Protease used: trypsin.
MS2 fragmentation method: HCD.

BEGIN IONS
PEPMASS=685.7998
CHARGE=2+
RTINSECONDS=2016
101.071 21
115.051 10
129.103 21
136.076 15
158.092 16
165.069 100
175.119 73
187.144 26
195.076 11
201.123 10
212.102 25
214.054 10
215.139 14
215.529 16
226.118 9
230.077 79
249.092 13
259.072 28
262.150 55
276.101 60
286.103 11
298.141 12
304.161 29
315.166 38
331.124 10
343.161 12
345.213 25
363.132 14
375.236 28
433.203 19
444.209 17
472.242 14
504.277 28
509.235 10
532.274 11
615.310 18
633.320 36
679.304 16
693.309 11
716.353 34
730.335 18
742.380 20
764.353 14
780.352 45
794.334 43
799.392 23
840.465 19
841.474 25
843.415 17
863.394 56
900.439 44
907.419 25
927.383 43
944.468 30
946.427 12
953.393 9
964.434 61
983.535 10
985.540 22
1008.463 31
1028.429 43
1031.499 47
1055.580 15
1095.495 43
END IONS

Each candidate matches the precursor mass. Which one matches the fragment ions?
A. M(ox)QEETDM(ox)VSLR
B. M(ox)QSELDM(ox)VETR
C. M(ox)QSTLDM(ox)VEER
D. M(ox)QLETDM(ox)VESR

Answer: C

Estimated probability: 0.99
Assigned peaks:
175.12,y1
276.10,b2
1031.50,y9-64
1095.50,y9
794.33,y6
1008.46,y8
944.47,y8-64
304.16,y2
259.07,b2-17
907.42,y7
212.10,b2-64
101.07,immonium Q
433.20,y3
615.31,y5-64
730.34,y6-64
843.42,y7-64
158.09,y1-17
679.30,y5
363.13,b3
532.27,y4